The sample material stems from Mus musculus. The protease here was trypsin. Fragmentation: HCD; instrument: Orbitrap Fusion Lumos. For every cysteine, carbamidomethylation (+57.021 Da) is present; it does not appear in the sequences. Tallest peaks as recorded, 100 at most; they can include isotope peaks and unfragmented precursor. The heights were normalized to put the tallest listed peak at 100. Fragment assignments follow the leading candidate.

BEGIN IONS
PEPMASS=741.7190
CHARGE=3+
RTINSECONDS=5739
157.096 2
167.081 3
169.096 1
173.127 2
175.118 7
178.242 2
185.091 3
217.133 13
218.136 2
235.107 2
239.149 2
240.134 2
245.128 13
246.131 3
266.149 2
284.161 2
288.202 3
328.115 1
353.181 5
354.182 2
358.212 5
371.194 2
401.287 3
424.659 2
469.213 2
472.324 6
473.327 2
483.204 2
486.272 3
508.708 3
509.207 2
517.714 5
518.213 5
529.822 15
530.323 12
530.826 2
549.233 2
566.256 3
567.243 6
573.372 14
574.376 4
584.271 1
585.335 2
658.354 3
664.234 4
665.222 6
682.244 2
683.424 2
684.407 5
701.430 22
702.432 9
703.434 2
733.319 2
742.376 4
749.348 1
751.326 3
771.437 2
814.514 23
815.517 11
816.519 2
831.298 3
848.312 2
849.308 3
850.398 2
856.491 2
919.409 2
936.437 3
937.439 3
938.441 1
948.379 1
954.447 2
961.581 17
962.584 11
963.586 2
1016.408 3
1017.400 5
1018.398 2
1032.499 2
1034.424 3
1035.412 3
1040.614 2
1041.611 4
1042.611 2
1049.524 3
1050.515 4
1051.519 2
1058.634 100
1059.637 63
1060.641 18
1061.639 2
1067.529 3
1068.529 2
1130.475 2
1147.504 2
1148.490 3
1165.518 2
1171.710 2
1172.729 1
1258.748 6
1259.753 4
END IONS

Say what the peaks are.
PS-CO internal: 157.096
PS-H2O internal: 167.081
y1: 175.118
PS internal: 185.091
PF-CO internal: 217.133
PF-CO internal isotope: 218.136
b2-H2O: 239.149
b2-NH3: 240.134
PF internal: 245.128
PF internal isotope: 246.131
PSV-H2O internal: 266.149
PSV internal: 284.161
y2: 288.202
LPF internal: 358.212
PSVS internal: 371.194
y3: 401.287
b7-H2O 2+: 424.659
y4: 472.324
y4 isotope: 473.327
b8 2+: 483.204
PFLQ internal: 486.272
b9-H2O 2+: 517.714
b9-H2O 2+ isotope: 518.213
y9 2+: 529.822
y9 2+ isotope: 530.323
y9 2+ 2nd isotope: 530.826
y5: 573.372
y5 isotope: 574.376
b5-H3PO4: 584.271
PFLQTA internal: 658.354
b5-H2O: 664.234
b5-NH3: 665.222
b5: 682.244
y6-H2O: 683.424
y6-NH3: 684.407
y6: 701.430
y6 isotope: 702.432
y6 2nd isotope: 703.434
y7: 814.514
y7 isotope: 815.517
y7 2nd isotope: 816.519
b7-H2O: 848.312
b7-NH3: 849.308
b8-NH3: 948.379
b9-H3PO4: 954.447
y8: 961.581
y8 isotope: 962.584
y8 2nd isotope: 963.586
b9-H2O: 1034.424
b9-NH3: 1035.412
y9-H2O: 1040.614
y9-NH3: 1041.611
y9-NH3 isotope: 1042.611
y9: 1058.634
y9 isotope: 1059.637
y9 2nd isotope: 1060.641
y9 3rd isotope: 1061.639
b10-H3PO4: 1067.529
b10-H3PO4 isotope: 1068.529
b10-H2O: 1147.504
b10-NH3: 1148.490
b10: 1165.518
y10: 1171.710
y11: 1258.748
y11 isotope: 1259.753

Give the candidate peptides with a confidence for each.
QKS(+79.97)EEPSVSLPFLQTALLR - 0.99

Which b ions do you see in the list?
b5, b8 and b10.

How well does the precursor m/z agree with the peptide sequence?
The calculated m/z comes out at 741.7189, for an error of +0.2 ppm.